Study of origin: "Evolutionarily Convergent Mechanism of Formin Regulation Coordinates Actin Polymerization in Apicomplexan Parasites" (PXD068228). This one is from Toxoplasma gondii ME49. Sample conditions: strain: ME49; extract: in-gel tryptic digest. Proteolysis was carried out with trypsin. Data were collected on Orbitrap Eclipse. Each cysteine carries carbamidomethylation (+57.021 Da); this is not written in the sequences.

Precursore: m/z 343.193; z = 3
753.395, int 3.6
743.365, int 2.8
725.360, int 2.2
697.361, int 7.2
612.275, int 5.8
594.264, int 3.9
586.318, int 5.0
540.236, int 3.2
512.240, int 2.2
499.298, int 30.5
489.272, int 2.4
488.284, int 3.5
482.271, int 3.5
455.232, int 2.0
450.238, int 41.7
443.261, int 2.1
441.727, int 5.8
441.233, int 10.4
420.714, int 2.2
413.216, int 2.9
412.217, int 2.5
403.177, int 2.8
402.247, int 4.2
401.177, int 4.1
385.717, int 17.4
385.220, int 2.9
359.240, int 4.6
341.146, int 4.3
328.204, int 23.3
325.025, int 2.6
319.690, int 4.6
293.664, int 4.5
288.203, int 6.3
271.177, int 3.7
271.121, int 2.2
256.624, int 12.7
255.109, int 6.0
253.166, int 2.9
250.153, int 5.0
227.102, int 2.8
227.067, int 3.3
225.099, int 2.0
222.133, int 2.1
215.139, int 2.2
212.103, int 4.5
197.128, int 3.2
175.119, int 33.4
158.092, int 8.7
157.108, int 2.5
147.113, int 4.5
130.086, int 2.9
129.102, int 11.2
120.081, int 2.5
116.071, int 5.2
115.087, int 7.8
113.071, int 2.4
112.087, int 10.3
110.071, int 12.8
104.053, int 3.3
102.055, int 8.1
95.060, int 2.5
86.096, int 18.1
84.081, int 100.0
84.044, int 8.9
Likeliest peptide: KEDRPNLR
Confidence: confident
Modifications: none; Monoisotopic mass: 1026.5570 Da; Explained intensity: 71%; Backbone bonds with an ion: 7 of 7; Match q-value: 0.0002; Source protein: Uncharacterized protein (TGME49_212090, S8GEJ3); Measured neutral mass: 1026.557 Da
Peak assignments:
immonium K-NH3 84.081
y7^2 450.238
y1 175.119
y4 499.298
y5^2 328.204
immonium L/I 86.096
y6^2 385.717
b4-NH3^2 256.624
y7-H2O^2 441.233
immonium R-NH3 112.087
immonium E-H2O 84.044
y1-NH3 158.092
immonium E 102.055
y2 288.203
y7-NH3^2 441.727
y4^2 250.153
y5-NH3^2 319.690
internal PN 212.103
y3 402.247
internal EDR 401.177
y2-NH3 271.177
y6-NH3 753.395
y4-NH3 482.271
y3-NH3 385.220
y1-H2O 157.108